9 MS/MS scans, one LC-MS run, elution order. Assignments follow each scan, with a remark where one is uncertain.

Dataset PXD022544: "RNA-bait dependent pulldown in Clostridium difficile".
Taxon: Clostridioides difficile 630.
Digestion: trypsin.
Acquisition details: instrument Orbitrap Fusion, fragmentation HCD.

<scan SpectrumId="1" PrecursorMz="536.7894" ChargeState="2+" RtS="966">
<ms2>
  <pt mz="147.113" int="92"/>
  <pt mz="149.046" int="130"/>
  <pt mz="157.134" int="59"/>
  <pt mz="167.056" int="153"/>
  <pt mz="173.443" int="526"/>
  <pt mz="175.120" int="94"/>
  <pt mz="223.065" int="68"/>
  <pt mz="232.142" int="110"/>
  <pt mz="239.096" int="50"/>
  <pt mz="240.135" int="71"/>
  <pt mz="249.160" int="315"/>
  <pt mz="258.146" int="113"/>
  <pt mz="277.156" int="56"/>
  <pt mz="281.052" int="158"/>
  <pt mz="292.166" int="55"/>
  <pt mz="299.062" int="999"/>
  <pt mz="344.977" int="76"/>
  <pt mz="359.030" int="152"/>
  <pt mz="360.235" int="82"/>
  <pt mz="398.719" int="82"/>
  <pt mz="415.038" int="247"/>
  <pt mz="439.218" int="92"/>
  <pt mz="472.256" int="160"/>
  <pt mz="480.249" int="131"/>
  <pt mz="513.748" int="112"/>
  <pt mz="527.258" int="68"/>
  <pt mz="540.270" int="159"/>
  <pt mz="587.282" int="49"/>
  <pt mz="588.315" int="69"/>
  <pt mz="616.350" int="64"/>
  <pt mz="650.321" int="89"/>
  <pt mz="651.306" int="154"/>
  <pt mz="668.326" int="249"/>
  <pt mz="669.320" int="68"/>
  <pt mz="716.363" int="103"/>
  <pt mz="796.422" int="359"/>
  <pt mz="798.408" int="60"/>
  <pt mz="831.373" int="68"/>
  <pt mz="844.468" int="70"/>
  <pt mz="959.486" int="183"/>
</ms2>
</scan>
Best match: IYKQTYEK
Confidence: high
Ion assignments:
ion	m/z
y1	147.11
y3	439.22
y4	540.27
y5	668.33
y6	796.42
y6^2	398.72
y7	959.49
y7^2	480.25
b2	277.16
y2-H2O	258.15
y5-H2O	650.32
y5-NH3	651.31
b5-H2O	616.35
a2	249.16

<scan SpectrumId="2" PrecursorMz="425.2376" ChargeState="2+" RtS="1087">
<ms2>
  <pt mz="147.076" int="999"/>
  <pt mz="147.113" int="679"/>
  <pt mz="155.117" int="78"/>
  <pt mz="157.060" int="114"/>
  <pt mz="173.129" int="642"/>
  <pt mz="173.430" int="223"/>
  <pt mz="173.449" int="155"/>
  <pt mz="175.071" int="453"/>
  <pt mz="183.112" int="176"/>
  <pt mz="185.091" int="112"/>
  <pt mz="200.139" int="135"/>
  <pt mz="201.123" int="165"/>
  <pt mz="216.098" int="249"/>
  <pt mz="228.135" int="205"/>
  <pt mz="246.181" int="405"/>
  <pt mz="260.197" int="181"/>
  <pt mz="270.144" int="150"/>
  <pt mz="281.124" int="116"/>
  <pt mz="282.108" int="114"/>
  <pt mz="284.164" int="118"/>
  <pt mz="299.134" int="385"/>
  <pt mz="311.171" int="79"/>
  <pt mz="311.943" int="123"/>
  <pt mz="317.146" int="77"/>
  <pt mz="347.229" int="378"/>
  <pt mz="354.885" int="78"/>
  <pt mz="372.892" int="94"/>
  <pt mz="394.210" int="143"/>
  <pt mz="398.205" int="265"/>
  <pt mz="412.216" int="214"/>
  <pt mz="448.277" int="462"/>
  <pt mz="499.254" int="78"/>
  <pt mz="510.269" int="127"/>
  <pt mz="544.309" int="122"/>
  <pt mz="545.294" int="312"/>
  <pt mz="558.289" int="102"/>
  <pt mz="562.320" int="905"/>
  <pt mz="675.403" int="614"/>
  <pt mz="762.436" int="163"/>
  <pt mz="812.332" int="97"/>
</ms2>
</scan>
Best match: SSLNTTVK
Confidence: high
Ion assignments:
ion	m/z
y1	147.11
y2	246.18
y3	347.23
y4	448.28
y5	562.32
y6	675.40
y7	762.44
b2	175.07
y5-H2O	544.31
y5-NH3	545.29
b2-H2O	157.06
b3-H2O	270.14
a2	147.08
int(SL-CO)	173.13
int(SL-H2O)	183.11
int(LN-CO)	200.14
int(SL)	201.12
int(NT)	216.10
int(LN)	228.14
int(NTT-H2O)	299.13
int(NTT)	317.15

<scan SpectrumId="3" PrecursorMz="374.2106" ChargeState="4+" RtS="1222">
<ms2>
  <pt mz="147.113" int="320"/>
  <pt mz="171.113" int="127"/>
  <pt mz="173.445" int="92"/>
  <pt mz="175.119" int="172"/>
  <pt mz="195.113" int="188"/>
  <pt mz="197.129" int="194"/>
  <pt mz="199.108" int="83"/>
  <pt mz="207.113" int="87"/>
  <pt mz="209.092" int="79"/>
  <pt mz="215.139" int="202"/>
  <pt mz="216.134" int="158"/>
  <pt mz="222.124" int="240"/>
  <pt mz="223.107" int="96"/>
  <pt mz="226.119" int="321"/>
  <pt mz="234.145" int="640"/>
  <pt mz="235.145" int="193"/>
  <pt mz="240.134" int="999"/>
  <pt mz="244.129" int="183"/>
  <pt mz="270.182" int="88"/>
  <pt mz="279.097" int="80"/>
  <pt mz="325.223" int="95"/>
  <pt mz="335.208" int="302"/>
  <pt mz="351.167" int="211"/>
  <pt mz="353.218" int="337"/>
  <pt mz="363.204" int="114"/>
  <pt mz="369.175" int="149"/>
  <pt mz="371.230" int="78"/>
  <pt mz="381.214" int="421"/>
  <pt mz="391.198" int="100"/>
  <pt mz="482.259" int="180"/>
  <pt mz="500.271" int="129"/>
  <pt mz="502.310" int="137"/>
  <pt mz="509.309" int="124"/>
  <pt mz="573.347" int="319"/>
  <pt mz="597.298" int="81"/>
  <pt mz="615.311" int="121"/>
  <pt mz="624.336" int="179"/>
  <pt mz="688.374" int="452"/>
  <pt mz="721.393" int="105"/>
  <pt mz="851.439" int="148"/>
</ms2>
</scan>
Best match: TIVDAIKEDFSKK
Confidence: fairly high
Ion assignments:
ion	m/z
y1	147.11
y4	509.31
y5	624.34
b2	215.14
b5	500.27
b7^2	371.23
y12-NH3^2	688.37
b2-H2O	197.13
b5-H2O	482.26
int(FSK)	363.20

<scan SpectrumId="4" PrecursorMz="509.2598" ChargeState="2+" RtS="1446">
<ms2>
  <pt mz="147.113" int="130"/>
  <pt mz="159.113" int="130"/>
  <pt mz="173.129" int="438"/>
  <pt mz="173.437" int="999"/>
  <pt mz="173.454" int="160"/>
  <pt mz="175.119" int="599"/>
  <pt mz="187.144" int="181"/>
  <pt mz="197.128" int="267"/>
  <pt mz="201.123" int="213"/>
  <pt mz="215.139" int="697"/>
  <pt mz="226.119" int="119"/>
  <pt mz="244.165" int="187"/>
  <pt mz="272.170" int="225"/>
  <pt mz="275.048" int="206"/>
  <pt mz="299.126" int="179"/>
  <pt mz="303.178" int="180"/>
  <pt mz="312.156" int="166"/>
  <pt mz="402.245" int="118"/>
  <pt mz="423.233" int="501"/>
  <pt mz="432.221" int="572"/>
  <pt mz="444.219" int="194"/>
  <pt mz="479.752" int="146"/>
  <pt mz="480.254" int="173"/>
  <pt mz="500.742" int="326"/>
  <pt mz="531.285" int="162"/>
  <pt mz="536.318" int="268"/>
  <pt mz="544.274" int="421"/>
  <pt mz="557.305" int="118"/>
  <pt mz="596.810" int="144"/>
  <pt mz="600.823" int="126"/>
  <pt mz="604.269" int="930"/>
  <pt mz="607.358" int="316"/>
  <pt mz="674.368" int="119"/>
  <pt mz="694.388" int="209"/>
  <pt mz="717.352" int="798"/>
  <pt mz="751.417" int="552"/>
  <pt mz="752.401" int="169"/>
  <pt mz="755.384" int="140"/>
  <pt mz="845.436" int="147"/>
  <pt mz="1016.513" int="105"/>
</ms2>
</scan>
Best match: unassigned

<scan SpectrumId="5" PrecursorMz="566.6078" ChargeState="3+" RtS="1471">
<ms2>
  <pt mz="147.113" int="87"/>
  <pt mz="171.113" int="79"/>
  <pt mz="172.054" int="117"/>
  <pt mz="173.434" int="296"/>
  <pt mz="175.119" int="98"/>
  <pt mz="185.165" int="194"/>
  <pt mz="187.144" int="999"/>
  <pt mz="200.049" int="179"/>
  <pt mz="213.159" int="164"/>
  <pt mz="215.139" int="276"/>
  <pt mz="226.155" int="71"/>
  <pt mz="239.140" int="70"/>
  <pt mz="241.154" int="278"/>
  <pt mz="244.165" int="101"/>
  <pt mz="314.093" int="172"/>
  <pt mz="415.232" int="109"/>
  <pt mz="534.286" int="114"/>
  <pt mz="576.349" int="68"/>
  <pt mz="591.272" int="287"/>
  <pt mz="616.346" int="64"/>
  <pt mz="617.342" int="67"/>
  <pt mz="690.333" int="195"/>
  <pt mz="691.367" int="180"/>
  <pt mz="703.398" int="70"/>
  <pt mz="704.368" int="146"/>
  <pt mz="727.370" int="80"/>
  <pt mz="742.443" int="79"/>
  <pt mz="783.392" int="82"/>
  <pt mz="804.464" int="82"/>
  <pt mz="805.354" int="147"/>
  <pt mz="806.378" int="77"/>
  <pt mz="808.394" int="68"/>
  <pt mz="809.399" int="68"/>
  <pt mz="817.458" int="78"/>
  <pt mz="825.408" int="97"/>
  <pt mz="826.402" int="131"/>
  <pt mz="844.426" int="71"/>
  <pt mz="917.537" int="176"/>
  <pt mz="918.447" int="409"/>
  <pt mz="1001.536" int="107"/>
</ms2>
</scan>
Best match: none found

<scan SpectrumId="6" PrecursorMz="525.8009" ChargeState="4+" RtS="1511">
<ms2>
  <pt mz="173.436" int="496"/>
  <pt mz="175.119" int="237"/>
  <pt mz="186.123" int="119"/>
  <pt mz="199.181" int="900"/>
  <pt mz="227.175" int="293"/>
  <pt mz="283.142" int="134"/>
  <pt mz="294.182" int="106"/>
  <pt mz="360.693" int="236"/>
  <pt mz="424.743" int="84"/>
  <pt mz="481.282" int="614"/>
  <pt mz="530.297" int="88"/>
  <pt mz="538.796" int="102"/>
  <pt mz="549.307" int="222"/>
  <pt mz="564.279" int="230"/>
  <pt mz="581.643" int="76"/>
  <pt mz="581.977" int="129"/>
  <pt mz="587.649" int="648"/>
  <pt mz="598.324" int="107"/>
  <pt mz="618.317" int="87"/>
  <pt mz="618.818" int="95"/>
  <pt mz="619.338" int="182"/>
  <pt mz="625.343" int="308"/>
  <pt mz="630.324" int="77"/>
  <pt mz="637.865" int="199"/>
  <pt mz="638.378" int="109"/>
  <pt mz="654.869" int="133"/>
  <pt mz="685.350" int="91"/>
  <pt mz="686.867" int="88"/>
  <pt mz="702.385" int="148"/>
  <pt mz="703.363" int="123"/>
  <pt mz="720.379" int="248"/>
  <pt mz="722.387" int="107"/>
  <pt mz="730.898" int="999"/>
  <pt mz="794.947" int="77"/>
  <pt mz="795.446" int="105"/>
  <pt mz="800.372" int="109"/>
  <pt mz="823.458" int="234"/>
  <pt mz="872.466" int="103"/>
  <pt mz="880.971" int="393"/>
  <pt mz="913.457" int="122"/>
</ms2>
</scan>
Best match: IILNGKGEVVDIKPYERR via the M+1 peak
Confidence: fairly high
Ion assignments:
ion	m/z
y1	175.12
y5	720.38
y5^2	360.69
y6^2	424.74
y7^2	481.28
y8^2	538.80
y10^2	637.87
y11^2	702.39
y12^2	730.90
y13^2	794.95
y13^3	530.30
y14^2	823.46
y14^3	549.31
b2	227.18
y12-NH3^2	722.39
a2	199.18
int(GK)	186.12
y13^2 13C	795.45

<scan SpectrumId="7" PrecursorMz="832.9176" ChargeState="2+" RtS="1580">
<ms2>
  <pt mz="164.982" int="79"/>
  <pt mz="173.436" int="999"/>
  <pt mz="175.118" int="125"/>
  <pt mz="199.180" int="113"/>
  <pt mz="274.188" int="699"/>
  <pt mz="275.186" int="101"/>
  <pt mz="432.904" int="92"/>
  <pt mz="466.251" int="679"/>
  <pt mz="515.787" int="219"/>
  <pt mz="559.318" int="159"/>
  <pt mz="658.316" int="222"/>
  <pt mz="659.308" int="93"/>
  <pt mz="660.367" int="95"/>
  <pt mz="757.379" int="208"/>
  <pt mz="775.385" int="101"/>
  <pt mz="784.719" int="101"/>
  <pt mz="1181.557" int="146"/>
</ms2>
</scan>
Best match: unassigned

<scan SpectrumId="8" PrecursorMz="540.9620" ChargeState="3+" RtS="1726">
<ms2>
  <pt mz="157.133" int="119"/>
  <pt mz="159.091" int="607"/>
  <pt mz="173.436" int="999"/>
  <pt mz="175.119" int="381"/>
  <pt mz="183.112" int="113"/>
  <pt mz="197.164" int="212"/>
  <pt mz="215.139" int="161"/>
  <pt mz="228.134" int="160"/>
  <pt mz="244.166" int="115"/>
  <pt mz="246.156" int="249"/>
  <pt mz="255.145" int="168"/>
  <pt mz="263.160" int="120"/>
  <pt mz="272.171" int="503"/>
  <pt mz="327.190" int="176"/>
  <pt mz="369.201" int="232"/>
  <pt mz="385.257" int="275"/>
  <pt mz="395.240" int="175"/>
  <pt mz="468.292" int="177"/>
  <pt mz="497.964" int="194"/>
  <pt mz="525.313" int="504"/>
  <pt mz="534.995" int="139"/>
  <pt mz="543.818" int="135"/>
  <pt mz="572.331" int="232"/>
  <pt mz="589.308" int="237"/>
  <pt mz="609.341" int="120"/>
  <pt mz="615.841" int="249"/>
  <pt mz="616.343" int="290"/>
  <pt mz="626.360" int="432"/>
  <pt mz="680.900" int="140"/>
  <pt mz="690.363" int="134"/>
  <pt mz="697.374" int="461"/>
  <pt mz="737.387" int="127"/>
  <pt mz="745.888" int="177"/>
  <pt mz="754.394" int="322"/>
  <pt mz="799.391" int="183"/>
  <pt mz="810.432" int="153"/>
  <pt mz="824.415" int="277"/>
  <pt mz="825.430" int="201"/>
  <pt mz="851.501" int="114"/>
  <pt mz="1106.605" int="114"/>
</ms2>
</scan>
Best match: INYSSIEGLRLEAR
Confidence: fairly high
Ion assignments:
ion	m/z
y1	175.12
y2	246.16
y10^2	572.33
y11^2	615.84
y12^2	697.37
y13^2	754.39
b2	228.13
y13-NH3^2	745.89
y11^2 13C	616.34

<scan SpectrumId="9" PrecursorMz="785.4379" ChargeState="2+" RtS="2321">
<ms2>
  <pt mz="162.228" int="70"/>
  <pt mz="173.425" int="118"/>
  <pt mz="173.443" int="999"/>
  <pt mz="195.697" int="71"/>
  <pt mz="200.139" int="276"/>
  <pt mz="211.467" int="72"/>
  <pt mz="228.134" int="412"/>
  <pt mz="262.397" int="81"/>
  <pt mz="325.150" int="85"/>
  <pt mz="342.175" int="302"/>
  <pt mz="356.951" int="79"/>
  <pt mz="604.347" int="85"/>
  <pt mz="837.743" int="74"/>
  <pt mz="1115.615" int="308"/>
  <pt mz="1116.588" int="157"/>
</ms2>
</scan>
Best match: NLNIPLSDVLSAWK
Confidence: fairly high
Ion assignments:
ion	m/z
y5	604.35
y10	1115.62
b2	228.13
b3	342.18
b3-NH3	325.15
a2	200.14